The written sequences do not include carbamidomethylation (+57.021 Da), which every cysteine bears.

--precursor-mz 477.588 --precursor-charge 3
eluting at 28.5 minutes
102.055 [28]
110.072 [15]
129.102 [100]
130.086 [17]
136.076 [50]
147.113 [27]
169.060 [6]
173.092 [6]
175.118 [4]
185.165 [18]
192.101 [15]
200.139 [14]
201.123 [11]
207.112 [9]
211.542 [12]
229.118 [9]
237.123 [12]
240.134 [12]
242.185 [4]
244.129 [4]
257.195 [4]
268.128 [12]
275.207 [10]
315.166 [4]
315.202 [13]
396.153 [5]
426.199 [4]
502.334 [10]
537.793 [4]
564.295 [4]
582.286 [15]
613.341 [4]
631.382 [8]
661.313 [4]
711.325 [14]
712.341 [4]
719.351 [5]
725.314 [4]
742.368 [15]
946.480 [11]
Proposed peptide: EGVAKDEAENLKK - 0.99
Mods: none; Molecular formula: C60H103N17O23; Intensity explained: 52%; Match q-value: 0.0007; Precursor neutral mass: 1429.742 Da; Order not fixed by the main ion series: E1-A4, D6-A8, N10-L11
Identified fragments: 102.055 [a(1)]; 129.102 [y(1)-H2O]; 130.086 [y(1)-NH3]; 147.113 [y(1)]; 169.060 [b(2)-H2O]; 257.195 [y(2)-H2O]; 268.128 [b(3)-H2O]; 275.207 [y(2)]; 315.166 [int(AKD)]; 502.334 [y(4)]; 537.793 [y(9)++]; 582.286 [b(6)-H2O]; 631.382 [y(5)]; 711.325 [b(7)-H2O]; 712.341 [b(7)-H2O 13C]; 946.480 [y(8)]

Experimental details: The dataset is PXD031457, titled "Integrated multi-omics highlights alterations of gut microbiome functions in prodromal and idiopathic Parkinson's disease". Experimental condition: organism: human gut metagenome; material: feces. For digestion, trypsin was used. For these measurements the instrument was Q Exactive HF.